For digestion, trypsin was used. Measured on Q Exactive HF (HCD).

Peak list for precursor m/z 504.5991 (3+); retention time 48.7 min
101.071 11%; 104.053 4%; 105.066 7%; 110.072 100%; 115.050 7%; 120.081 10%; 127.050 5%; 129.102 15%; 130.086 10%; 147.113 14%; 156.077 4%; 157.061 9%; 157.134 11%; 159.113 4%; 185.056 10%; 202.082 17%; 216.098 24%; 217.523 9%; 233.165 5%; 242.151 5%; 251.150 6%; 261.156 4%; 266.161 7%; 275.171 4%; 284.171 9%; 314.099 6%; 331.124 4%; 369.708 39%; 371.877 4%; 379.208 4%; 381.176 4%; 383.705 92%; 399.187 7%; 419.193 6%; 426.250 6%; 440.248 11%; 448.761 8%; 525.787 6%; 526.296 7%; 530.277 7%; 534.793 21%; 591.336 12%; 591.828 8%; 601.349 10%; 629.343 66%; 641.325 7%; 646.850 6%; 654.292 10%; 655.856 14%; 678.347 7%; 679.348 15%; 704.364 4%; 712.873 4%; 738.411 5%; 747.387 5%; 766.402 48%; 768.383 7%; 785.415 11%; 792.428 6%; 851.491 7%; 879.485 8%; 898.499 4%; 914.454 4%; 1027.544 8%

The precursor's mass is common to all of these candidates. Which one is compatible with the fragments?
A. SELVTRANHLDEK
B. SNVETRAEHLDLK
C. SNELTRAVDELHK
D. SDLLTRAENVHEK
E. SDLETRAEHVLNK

Candidate C. For the b and y ions, the match counts are 5 for A, 4 for B, 10 for C, 4 for D and 3 for E.

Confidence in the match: 99%
What each peak is: 147.113 = y1, 284.171 = y2, 526.296 = y4, 641.325 = y5, 534.793 = y9++, 591.336 = y10++, 655.856 = y11++, 712.873 = y12++, 202.082 = b2, 331.124 = b3, 129.102 = y1-H2O, 130.086 = y1-NH3, 266.161 = y2-H2O, 525.787 = y9-H2O++, 646.850 = y11-H2O++, 704.364 = y12-NH3++, 185.056 = b2-NH3, 314.099 = b3-NH3, 110.072 = imm(H)